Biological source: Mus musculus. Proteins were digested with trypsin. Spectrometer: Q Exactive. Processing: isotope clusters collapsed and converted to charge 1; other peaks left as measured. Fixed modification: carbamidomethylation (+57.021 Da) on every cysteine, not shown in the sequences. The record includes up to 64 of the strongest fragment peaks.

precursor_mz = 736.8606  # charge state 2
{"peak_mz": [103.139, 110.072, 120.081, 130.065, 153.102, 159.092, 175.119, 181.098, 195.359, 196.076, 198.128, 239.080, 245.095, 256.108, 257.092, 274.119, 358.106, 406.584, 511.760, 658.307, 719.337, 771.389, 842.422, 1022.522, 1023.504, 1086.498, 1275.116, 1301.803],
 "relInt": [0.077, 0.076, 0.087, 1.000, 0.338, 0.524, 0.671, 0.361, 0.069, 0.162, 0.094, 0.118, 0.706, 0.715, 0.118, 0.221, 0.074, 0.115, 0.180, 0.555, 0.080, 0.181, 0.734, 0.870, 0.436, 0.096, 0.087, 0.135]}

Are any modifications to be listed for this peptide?
Yes, this peptide has oxidation on M5.

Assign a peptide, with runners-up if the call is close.
WSLPM(ox)ALSVCHR, probability 99%

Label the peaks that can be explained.
y1 at 175.119; y5 at 658.307; y6 at 771.389; y7 at 842.422; y9 at 1086.498; b2 at 274.119; y9-CH4SO at 1022.522; b2-H2O at 256.108; int(PM(ox)) at 245.095; imm(H) at 110.072; imm(W) at 159.092

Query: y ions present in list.
y1, y5, y6, y7 and y9.